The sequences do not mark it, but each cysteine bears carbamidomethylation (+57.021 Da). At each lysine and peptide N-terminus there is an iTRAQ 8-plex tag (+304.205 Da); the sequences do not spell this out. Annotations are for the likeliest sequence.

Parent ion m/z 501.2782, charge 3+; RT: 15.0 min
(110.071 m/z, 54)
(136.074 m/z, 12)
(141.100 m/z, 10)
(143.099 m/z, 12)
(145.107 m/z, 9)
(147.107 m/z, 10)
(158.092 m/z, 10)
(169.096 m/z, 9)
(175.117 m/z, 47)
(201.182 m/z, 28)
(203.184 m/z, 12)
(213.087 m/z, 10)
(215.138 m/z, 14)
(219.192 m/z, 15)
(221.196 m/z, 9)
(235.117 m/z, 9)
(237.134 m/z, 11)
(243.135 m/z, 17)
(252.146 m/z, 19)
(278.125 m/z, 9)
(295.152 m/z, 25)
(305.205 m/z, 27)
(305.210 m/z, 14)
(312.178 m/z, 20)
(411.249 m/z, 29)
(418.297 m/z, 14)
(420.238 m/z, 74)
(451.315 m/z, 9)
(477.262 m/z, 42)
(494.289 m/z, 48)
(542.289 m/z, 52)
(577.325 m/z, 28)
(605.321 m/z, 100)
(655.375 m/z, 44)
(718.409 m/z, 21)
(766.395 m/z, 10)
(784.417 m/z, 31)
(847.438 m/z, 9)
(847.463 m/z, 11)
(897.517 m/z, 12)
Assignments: b3 (605.321), b1 (420.238), imm(H) (110.071), y4 (542.289), y1 (175.117), y5 (655.375), b2 (477.262), y6 (784.417), y3 (411.249), a3 (577.325), y2-NH3 (295.152), b4 (718.409), y2 (312.178), int. LE (243.135), int. LE-CO (215.138), int. VH (237.134), y1-NH3 (158.092), y6-H2O (766.395), b5 (847.438)
Peptide: DGQLELMVHR - 50% or DGQIELMVHR - 50%
Observed mass: 1500.813 Da

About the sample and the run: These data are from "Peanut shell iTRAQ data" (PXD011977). Sample origin: Arachis hypogaea. Sample details: run type: fraction series; material: shell; extract: high-pH reversed-phase peptide fraction; itraq channels: mixed treatment conditions. Enzymatic digestion was performed using trypsin. The instrument used was TripleTOF 5600.